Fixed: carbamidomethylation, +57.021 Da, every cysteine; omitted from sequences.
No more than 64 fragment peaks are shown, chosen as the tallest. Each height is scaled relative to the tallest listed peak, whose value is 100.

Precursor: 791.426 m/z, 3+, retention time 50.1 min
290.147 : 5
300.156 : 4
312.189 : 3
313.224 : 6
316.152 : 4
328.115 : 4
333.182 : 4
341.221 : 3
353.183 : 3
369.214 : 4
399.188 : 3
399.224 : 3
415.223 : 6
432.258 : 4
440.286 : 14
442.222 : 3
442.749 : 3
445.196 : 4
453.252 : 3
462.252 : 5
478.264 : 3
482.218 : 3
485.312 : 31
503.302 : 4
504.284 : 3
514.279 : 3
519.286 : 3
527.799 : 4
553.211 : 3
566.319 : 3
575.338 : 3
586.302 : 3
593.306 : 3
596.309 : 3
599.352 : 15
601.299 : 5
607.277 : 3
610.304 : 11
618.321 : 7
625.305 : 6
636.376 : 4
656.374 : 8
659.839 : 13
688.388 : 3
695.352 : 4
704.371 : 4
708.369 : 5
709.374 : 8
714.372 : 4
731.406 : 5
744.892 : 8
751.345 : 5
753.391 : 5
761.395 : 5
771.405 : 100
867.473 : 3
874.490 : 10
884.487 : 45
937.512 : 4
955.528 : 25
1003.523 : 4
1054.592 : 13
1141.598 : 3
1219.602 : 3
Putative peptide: FGTRLEGIESEVVALN[+0.9840]GNPQLK (prob. 98%)
Modified residues: deamidation on N16
Chemical formula: C104H170N28O35
Bonds covered: 14 of 21
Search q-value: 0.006
Protein match: Lipoxygenase (LOC123452149, F2D961)
Protein positions: 804-825
Species: Hordeum vulgare
Precursor neutral mass: 2371.256 Da
What each peak is:
300.156 → int LEG
316.152 → int SEV
399.224 → int EVVA
415.223 → int SEVV
442.749 → y8^2+
445.196 → int ESEV
462.252 → b4
478.264 → y9^2+
485.312 → y4
519.286 → y10-NH3^2+
527.799 → y10^2+
575.338 → b5
599.352 → y5
601.299 → b11-H2O^2+
610.304 → b11^2+
656.374 → y6
659.839 → b12^2+
704.371 → b6
709.374 → b13^2+
744.892 → b14^2+
761.395 → b7
771.405 → y7
867.473 → y8-NH3
874.490 → b8
884.487 → y8
955.528 → y9
1003.523 → b9
1054.592 → y10
1219.602 → b11

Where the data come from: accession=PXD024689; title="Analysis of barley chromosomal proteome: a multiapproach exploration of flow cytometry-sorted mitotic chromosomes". The sample derives from Hordeum vulgare. Conditions of this sample: strain: Morex. Protein digestion was performed with trypsin. The instrument used was maXis.